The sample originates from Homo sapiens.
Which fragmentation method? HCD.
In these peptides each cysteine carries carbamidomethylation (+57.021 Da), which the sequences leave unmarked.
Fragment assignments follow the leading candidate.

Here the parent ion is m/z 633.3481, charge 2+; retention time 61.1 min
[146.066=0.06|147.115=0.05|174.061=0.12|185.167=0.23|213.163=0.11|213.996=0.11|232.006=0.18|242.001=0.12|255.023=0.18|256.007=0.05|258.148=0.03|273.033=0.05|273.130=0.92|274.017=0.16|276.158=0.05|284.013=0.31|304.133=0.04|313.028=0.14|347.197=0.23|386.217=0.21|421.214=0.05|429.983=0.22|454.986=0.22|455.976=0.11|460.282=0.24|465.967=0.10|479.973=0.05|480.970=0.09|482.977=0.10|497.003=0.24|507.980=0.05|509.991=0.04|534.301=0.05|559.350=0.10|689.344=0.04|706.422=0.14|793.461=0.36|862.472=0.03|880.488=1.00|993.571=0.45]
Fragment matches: 147.12: y1 | 276.16: y2 | 347.20: y3 | 460.28: y4 | 559.35: y5 | 706.42: y6 | 793.46: y7 | 880.49: y8 | 993.57: y9 | 174.06: b1 | 273.13: b2 | 386.22: b3 | 258.15: y2-H2O | 862.47: y8-H2O | 689.34: b6-H2O | 146.07: a1 | 185.17: VL-CO internal | 213.16: VL internal | 421.21: SSFV internal
Proposed peptide: (ac)-MVLSSFVLAEK (confident)
PTMs: acetylation on the N-terminus
Error: +6.3 ppm
Share of listed intensity explained: 63%
Protein match: Fatty acid synthase (FASN, P49327)
Residues: 2104-2114
Species: Homo sapiens